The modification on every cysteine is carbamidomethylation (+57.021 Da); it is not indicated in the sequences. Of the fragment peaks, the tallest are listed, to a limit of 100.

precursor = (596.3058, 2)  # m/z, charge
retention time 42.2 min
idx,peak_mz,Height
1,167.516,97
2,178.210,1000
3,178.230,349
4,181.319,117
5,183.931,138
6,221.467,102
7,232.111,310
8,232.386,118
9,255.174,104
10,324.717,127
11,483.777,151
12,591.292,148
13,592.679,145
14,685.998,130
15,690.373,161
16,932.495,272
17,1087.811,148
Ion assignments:
591.292 → y5+
690.373 → y6+
932.495 → y7+
232.111 → a2+
Peptide call: CVK[+114.0429]VDLSEK - highly likely, 90%
Modifications: a diglycine remnant of ubiquitin on K3 | Share of listed intensity explained: 25% | Backbone bonds with an ion: 3 of 8 | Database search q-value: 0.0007 | Protein match: Matrin-3 (MATR3, P43243) | Taxon: Homo sapiens | Residues whose order the peaks leave open: C1-V2, D5-K9

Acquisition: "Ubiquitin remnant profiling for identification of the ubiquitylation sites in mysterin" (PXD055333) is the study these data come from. Organism of origin: Homo sapiens. Recorded for this sample: strain: HEK293T; material: cells; extract: K-ε-GG ubiquitin remnant peptide enrichment. For digestion, trypsin was used. Fragmentation: HCD; instrument: Orbitrap Fusion Lumos.